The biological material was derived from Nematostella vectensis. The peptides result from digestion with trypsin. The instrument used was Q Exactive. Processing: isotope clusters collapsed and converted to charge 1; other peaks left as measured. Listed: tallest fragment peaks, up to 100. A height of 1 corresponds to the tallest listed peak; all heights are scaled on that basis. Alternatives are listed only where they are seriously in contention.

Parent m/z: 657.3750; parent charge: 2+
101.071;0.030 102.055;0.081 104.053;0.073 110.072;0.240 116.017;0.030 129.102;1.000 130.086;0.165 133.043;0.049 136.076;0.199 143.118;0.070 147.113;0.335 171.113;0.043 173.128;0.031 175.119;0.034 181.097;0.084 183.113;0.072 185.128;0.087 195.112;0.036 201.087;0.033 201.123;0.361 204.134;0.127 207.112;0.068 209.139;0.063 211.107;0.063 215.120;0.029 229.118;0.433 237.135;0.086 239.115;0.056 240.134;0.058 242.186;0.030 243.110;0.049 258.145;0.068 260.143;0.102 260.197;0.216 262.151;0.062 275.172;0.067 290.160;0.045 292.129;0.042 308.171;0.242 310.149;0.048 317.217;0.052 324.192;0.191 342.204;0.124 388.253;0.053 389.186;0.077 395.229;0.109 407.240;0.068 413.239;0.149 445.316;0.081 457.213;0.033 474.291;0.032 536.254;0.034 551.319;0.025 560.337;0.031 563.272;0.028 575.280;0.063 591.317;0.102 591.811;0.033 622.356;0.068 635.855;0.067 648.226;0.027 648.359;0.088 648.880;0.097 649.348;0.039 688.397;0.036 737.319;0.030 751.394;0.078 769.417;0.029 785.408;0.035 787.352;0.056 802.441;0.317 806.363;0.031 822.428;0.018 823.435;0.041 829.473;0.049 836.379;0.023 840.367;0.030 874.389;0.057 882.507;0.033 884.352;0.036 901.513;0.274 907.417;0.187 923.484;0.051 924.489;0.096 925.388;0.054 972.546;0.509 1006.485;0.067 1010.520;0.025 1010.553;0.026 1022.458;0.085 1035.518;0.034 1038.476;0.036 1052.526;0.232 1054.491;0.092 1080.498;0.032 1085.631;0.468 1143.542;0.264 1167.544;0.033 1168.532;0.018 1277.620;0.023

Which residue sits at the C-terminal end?
It is lysine (K).

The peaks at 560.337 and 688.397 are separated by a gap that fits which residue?
Difference 128.060, in line with glutamine (Q) (residue mass 128.059).

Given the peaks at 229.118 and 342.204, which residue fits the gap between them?
The gap is 113.086, which matches leucine or isoleucine (L/I), residue mass 113.084.

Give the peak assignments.
147.113 → y1
204.134 → y2
317.217 → y3
445.316 → y4
560.337 → y5
688.397 → y6
802.441 → y7
901.513 → y8
972.546 → y9
1085.631 → y10
229.118 → b2
342.204 → b3
413.239 → b4
129.102 → y1-H2O
130.086 → y1-NH3
785.408 → y7-NH3
211.107 → b2-H2O
324.192 → b3-H2O
395.229 → b4-H2O
102.055 → a1
201.123 → a2
101.071 → imm(Q)

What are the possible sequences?
* EVIAVNQDKLGK | confident

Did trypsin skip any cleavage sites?
1, namely after K9.

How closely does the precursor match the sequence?
Calculated m/z: 657.3748; error: +0.3 ppm.

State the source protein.
Alpha-galactosidase (NEMVEDRAFT_v1g170108, A7SFR2), residues 305 to 316.